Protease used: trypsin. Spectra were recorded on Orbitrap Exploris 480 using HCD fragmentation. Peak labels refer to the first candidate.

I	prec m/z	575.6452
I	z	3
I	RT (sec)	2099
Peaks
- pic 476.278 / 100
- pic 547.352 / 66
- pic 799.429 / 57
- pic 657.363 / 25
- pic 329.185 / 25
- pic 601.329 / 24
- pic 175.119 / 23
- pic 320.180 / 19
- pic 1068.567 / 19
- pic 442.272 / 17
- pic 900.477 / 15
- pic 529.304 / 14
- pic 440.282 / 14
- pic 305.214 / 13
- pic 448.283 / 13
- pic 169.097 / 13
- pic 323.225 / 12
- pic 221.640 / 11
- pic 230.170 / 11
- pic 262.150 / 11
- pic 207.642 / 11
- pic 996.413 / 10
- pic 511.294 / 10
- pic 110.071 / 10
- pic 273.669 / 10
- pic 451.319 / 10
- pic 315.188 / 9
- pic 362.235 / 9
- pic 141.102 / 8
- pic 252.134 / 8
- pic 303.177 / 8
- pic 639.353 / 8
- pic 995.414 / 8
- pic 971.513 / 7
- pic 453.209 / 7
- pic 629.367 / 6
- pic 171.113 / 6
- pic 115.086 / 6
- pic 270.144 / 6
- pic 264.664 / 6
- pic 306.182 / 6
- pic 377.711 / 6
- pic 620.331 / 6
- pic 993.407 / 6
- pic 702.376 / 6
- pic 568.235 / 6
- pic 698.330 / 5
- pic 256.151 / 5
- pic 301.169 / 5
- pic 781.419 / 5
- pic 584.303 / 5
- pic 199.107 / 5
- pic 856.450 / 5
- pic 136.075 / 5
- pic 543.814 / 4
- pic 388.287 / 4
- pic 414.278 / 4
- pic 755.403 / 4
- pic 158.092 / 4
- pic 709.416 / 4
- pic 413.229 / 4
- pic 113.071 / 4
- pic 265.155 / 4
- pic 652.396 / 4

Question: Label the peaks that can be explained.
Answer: 175.119 is y1; 262.150 is y2; 601.329 is y5; 301.169 is y5^2; 702.376 is y6; 799.429 is y7; 900.477 is y8; 971.513 is y9; 1068.567 is y10; 442.272 is b1; 221.640 is b1^2; 529.304 is b2; 265.155 is b2^2; 657.363 is b3; 329.185 is b3^2; 377.711 is b4^2; 413.229 is b5^2; 158.092 is y1-NH3; 584.303 is y5-NH3; 781.419 is y7-H2O; 511.294 is b2-H2O; 256.151 is b2-H2O^2; 639.353 is b3-H2O; 320.180 is b3-H2O^2; 414.278 is a1; 629.367 is a3; 141.102 is internal PA-CO; 169.097 is internal PA; 171.113 is internal TP-CO; 199.107 is internal TP; 252.134 is internal PAT-H2O; 270.144 is internal PAT; 110.071 is immonium H; 305.214 is tag ion

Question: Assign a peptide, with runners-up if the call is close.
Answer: [TMTpro]-HSQPATPTPLQ[Deamidated]SR
Chance of being right: 0.95

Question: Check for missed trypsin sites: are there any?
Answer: The peptide contains none.